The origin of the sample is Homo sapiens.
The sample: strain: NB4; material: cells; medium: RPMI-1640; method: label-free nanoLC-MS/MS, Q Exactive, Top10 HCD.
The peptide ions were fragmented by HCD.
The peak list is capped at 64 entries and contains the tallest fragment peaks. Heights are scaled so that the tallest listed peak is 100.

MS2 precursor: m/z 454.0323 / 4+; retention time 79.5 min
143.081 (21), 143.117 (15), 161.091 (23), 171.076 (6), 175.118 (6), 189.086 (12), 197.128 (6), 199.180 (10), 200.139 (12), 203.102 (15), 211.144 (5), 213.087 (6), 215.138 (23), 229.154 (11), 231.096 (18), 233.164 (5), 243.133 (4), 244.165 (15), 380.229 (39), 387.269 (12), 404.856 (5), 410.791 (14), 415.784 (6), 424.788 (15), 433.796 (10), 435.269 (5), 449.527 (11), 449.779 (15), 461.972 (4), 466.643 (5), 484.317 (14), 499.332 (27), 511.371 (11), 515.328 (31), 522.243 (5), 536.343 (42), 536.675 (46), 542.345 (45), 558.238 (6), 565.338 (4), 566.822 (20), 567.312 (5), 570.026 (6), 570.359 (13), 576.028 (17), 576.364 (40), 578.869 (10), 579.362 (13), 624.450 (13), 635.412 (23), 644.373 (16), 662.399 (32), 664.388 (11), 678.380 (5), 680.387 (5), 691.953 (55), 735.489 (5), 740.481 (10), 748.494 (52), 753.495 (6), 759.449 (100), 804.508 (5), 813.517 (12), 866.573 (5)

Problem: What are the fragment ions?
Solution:
mz,ion
387.27,y(3) +RLV
515.33,y(4) +Q
662.40,y(5) +F
759.45,y(6) +P
380.23,y(6) 2+
578.87,y(9) 2+ +RKL
635.41,y(10) 2+ +I
691.95,y(11) 2+ +L
748.49,y(12) 2+ +L
499.33,y(12) 3+
542.35,y(13) 3+ +E
576.03,y(14) 3+ +T
189.09,b(2) +ST
576.36,b(10) 2+
570.36,y(9)-NH3 2+
804.51,y(13)-NH3 2+
171.08,b(2)-H2O
161.09,a(2)
449.53,p-H2O 4+
449.78,p-NH3 4+
203.10,TE-CO internal
211.14,LP internal
213.09,TE-H2O internal
215.14,EL-CO internal
231.10,TE internal
243.13,EL internal
511.37,LIRK internal

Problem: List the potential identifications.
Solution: STELLIRKLPFQRLV, 99%

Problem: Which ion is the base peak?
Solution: m/z 759.449 represents y(6), namely the last 6 residues (PFQRLV), charge 1+.

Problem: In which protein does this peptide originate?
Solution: Histone H3.3 (H3-3A, P84243), residues 58 to 72 (other genes whose proteins hold it: 4).

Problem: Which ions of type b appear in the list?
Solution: b2 and b10.